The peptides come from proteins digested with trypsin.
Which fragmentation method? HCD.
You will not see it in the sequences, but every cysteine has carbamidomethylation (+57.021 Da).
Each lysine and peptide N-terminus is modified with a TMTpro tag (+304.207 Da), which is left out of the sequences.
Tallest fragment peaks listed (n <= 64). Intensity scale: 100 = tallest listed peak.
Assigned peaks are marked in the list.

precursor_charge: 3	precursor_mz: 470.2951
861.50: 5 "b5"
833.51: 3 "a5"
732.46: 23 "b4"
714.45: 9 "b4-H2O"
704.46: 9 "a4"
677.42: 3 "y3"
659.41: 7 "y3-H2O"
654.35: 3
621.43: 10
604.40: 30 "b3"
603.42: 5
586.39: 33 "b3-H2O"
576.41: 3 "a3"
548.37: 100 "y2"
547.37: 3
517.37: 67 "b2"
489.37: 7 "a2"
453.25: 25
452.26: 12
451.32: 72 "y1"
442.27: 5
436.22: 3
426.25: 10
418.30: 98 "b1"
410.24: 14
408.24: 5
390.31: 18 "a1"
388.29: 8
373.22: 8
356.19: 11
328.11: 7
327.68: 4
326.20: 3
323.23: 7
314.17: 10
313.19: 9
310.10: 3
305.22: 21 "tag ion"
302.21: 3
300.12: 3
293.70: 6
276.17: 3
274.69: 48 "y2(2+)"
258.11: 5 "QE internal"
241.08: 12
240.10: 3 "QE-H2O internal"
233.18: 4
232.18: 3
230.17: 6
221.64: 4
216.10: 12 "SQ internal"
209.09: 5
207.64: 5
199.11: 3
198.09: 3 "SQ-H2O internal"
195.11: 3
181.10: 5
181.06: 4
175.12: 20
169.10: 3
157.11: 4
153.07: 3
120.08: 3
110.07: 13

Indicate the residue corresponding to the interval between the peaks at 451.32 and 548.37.
Here the gap is 97.05, a match for proline (P) with its residue mass of 97.05.

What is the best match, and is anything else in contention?
#1 LVSQEPK	0.99

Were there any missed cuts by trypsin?
The peptide contains none.